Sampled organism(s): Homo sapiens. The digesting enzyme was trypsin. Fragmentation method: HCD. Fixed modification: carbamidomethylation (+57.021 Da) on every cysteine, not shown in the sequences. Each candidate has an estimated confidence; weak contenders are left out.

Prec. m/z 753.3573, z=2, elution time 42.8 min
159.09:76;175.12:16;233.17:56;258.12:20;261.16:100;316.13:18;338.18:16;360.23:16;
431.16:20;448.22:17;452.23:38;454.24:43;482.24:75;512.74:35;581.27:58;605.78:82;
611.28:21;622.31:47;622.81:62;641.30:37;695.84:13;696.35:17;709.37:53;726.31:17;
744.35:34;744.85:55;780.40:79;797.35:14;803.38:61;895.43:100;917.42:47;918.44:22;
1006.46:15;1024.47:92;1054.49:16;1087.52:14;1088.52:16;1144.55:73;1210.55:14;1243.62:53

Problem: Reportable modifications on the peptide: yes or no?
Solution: Yes, this peptide carries cyclisation to pyroglutamate on the N-terminus.

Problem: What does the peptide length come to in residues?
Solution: Residues: 12.

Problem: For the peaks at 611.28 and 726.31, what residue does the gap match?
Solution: The gap amounts to 115.03; the matching residue is aspartate (D) at residue mass 115.03.

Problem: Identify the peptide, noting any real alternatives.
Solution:
#1 [Gln->pyro-Glu]-QLAWEDAKENYR (prob. 99%)

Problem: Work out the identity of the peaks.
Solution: immonium W = 159.09, y1 = 175.12, int. AW = 258.12, int. WE = 316.13, y2 = 338.18, int. WED = 431.16, y7(2+) = 448.22, y3 = 452.23, a4 = 454.24, b4 = 482.24, y8(2+) = 512.74, y4 = 581.27, y9(2+) = 605.78, b5 = 611.28, y10(2+) = 641.30, y5 = 709.37, b6 = 726.31, prec-H2O(2+) = 744.35, prec-NH3(2+) = 744.85, y6 = 780.40, b7 = 797.35, y7 = 895.43, y8-H2O = 1006.46, y8 = 1024.47, b9 = 1054.49, y9 = 1210.55

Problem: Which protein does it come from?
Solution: La-related protein 1B (LARP1B, Q659C4), residues 759 to 770.